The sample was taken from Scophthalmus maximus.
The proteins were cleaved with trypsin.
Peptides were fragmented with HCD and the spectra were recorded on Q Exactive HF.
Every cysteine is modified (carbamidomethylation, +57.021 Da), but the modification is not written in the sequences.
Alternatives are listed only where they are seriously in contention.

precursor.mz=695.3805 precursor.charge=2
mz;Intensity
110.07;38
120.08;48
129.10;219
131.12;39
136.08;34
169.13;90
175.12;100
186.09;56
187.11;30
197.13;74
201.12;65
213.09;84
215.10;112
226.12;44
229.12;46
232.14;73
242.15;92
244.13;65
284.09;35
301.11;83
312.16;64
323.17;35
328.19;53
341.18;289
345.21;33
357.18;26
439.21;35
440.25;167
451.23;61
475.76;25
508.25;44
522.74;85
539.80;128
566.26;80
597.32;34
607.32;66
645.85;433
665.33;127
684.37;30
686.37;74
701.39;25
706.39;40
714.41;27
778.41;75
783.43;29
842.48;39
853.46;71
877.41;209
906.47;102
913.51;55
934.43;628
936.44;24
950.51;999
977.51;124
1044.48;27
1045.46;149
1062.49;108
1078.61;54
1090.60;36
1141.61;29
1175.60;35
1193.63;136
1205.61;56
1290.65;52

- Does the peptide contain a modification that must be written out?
  No, there is none to report.

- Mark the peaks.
  120.08	Imm-F
169.13	a2
175.12	y1
197.13	b2
213.09	int(PD)
232.14	y2
244.13	int(DK)
312.16	b3
341.18	int(PDK)
440.25	b4
475.76	y8^2
508.25	y4
539.80	y9^2
597.32	y10^2
607.32	y5
645.85	y11^2
684.37	b6
686.37	prec-H2O^2
706.39	y6
783.43	b7
853.46	y7
950.51	y8
1078.61	y9
1141.61	b10-NH3
1193.63	y10

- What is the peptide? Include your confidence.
  1. VPDKPFVVFEGR, probability 0.99
Probable second peptide in the scan: GQDLAQLM(ox)TEIR (2+, m/z 695.85): b2 186.09, b3 301.11, y5 665.33, y6 778.41, y7 906.47, y8 977.51, y9 1090.60